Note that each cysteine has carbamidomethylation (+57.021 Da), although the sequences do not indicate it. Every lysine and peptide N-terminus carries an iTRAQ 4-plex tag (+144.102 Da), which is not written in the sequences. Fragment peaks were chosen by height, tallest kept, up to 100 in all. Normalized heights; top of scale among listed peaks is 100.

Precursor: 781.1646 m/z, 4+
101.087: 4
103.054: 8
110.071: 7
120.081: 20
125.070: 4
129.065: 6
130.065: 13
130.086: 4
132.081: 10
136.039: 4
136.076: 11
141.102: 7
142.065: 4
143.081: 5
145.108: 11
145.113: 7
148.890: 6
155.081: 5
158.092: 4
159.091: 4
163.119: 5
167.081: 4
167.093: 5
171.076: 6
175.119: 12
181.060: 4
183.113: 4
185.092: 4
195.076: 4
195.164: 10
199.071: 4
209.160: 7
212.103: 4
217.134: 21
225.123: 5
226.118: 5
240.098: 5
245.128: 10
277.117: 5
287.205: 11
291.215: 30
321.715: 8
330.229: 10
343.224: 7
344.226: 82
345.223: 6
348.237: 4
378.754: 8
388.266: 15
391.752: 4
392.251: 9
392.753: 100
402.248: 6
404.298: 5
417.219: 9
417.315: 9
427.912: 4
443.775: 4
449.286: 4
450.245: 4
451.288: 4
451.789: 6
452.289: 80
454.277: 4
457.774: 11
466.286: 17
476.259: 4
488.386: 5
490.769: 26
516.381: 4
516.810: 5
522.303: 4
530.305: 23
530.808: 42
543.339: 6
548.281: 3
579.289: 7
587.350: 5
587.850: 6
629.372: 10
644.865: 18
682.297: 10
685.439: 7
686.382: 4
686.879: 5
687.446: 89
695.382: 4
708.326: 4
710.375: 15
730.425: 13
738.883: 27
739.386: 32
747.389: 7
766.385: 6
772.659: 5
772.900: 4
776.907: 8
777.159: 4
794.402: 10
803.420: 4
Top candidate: KVGNPFELDTQQGPQVDKEQFER, probability 99%
Monoisotopic mass: 3120.6205 Da
Precursor mass error: +2.8 ppm
Share of listed intensity explained: 58%
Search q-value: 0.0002
Protein: Aldehyde dehydrogenase X, mitochondrial (ALDH1B1, P30837)
Position in protein: 347-369
Residues whose order the peaks leave open: P14-V16, F21-E22
Ions assigned:
392.753  b5++
687.446  b4+
344.226  b4++
530.808  b7++
739.386  y11++ iso1
738.883  y11++
490.769  y6++
530.305  int KEQ
217.134  int PF-CO
120.081  immonium F
644.865  b9++
466.286  b6++
710.375  y10++
175.119  y1+
287.205  b3++
457.774  b6-NH3++
794.402  y12-NH3++
245.128  int PF
417.315  b1+
776.907  precursor-NH3++++
579.289  y4+
209.160  b1++
587.850  b8++ iso1
402.248  int KE
155.081  int GP
488.386  a2+
587.350  b8++
226.118  y3++
686.879  b10-NH3++
695.382  b10++
708.326  y5+
777.159  precursor-NH3++++ iso1
158.092  y1-NH3+
686.382  b10-H2O++
212.103  int NP
516.381  b2+
522.303  b7-NH3++
548.281  y7++

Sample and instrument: Sample from Homo sapiens. The sample: material: brain vessel tissue; groups in itraq mix: control and three intracranial aneurysm subgroups (pooled). The proteins had been digested by trypsin. The fragmentation method was HCD, and the measurements were made on LTQ Orbitrap.